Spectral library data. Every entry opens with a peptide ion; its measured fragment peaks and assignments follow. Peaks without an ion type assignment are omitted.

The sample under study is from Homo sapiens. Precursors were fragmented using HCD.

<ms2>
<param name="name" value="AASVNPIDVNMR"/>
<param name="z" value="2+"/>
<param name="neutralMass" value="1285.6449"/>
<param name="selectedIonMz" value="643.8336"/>
<mass>115.088 143.083 159.114 169.098 175.121 187.109 212.104 230.115 301.152 311.173 329.184 372.193 420.204 422.724 425.216 479.747 519.273 634.303 747.384 844.439 958.482 1057.565 1144.588</mass>
<relInt>2.17 11.03 10.36 1.99 2.30 8.14 14.39 19.07 8.45 15.76 1.92 2.39 2.61 13.01 3.23 3.32 16.06 19.08 6.72 100.00 50.29 2.69 6.57</relInt>
<assignment>"a2" "b2" "internal SV-CO" "internal SV-H2O" "y1" "internal SV" "b3-H2O" "b3" "internal SVN" "b4-H2O" "b4" "internal ASVN" "y3" "y7 2+" "b5-H2O" "y8 2+" "y4" "y5" "y6" "y7" "y8" "y9" "y10"</assignment>
</ms2>
Match confidence: high

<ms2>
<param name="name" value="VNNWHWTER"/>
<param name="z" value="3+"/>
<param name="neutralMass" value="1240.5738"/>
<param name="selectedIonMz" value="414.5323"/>
<mass>110.072 159.092 175.119 229.094 324.146 364.677 405.211 449.205 457.718 514.736 554.239 563.248 571.759 591.290 728.348 914.425</mass>
<relInt>29.15 40.70 53.81 27.12 13.82 39.55 39.33 17.37 14.39 15.67 11.99 63.92 38.89 100.00 95.70 20.04</relInt>
<assignment>"H immonium" "W immonium" "y1" "internal NN" "internal WH" "y5 2+" "y3" "y6-NH3 2+" "y6 2+" "y7 2+" "internal HWTE" "y8-NH3 2+" "y8 2+" "y4" "y5" "y6"</assignment>
</ms2>
Match confidence: high

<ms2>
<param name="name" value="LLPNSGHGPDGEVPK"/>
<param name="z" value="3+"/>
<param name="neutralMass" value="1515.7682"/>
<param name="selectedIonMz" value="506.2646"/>
<mass>110.071 129.102 147.113 199.181 212.104 226.155 227.176 244.166 430.874 540.260 597.282 636.803 637.298 645.808 741.381 798.402</mass>
<relInt>11.18 30.76 17.22 98.78 13.64 22.64 27.44 100.00 69.87 13.75 22.34 10.24 12.50 83.79 9.97 17.92</relInt>
<assignment>"H immonium" "y1-H2O" "y1" "a2" "internal PN" "y2-H2O" "b2" "y2" "y13 3+" "y11 2+" "y12 2+" "y13-H2O 2+" "y13-NH3 2+" "y13 2+" "y7" "y8"</assignment>
</ms2>
Match confidence: high

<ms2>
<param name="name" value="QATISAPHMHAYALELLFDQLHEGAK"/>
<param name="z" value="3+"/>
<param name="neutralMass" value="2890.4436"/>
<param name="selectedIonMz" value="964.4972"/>
<mass>110.072 172.109 200.104 275.173 283.142 301.152 396.226 404.216 541.276 554.298 564.771 646.308 654.360 681.330 681.822 738.363 782.419 802.386 802.888 811.398 859.432 867.940 868.441 897.448 958.496 1044.518 1157.603 1160.589 1239.633 1270.687 1399.730</mass>
<relInt>17.49 23.12 34.28 18.85 31.18 22.00 17.31 25.32 52.15 18.19 22.53 26.42 15.94 20.85 77.05 23.65 32.67 23.25 64.01 27.44 34.67 15.92 19.75 53.61 19.08 100.00 51.66 34.64 29.22 34.91 17.66</relInt>
<assignment>"H immonium" "a2" "b2" "y3" "b3-H2O" "b3" "b4-H2O" "y4" "y5" "b6-H2O" "b11-NH3 2+" "b12-NH3 2+" "y6" "b13-H2O 2+" "b13-NH3 2+" "b14-NH3 2+" "y7" "b15-H2O 2+" "b15-NH3 2+" "b15 2+" "b16-NH3 2+" "b16 2+" "b16 2+ iso1" "y8" "p-H2O 3+" "y9" "y10" "y20 2+" "y22 2+" "y11" "y12"</assignment>
</ms2>
Match confidence: high

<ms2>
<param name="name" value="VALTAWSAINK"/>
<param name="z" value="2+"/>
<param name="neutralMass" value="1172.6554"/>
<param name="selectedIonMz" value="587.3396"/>
<mass>129.103 143.119 147.114 171.114 187.145 197.130 215.140 261.157 268.167 284.198 286.178 357.216 374.243 385.249 438.270 445.281 456.284 493.281 502.285 528.798 529.295 532.312 578.334 718.392 789.430 890.478 1003.562 1074.599</mass>
<relInt>8.63 40.11 6.80 78.96 10.91 7.51 17.40 27.03 12.76 19.27 8.65 7.73 14.43 12.01 6.33 11.41 7.58 12.30 6.55 8.45 9.11 38.87 13.64 76.90 80.22 100.00 51.07 24.23</relInt>
<assignment>"y1-H2O" "a2" "y1" "b2" "internal LT-CO" "internal LT-H2O" "internal LT" "y2" "internal ALT-H2O" "b3" "internal ALT" "y3-NH3" "y3" "b4" "b5-H2O" "y4" "b5" "y9-H2O 2+" "y9 2+" "y10-H2O 2+" "y10-NH3 2+" "y5" "p-H2O 2+" "y6" "y7" "y8" "y9" "y10"</assignment>
</ms2>
Match confidence: high